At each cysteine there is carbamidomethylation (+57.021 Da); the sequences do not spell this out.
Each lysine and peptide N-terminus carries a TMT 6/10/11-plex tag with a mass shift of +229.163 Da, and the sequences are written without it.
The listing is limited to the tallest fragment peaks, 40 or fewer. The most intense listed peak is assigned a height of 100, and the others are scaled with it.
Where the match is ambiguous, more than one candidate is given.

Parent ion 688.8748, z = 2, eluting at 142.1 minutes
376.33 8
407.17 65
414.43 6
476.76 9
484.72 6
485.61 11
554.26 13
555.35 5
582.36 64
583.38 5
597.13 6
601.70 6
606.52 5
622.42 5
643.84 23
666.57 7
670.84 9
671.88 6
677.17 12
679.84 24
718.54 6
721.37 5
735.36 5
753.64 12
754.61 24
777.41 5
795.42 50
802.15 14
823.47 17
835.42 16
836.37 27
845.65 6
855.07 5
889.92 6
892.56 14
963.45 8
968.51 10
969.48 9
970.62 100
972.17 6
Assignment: ALPAPGSFPSGF
Confidence in the match: 85%
Could also be: -
Modified residues: only the fixed ones | Molecular formula: C63[13C]4H98N13[15N]O17 | Precursor error: +0.8 ppm | Explained intensity: 57% | Backbone bonds with an ion: 4 of 11 | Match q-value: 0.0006 | Measured neutral mass: 1375.735 Da | Cleavage: one end was not made by the enzyme | Order taken from the database: A1-L2, P3-A4, P5-S7, P9-F12
Ion assignments:
407.17  y4+
414.43  b2+
554.26  y5+
555.35  y5+ isotope
582.36  b4+
583.38  b4+ isotope
679.84  p-H2O++
718.54  b6-H2O+
777.41  y8-H2O+
795.42  y8+
823.47  b7+
963.45  y10+
970.62  b8+

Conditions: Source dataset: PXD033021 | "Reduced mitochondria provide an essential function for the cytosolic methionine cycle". Species of origin: Paratrimastix pyriformis. Sample details: material: cells; tmt channels: differential centrifugation subcellular fractions (LOPIT). The peptides result from digestion with trypsin. Instrument: Orbitrap Fusion (fragmentation by CID). Low-resolution MS/MS; allow 0.5 m/z on fragment masses.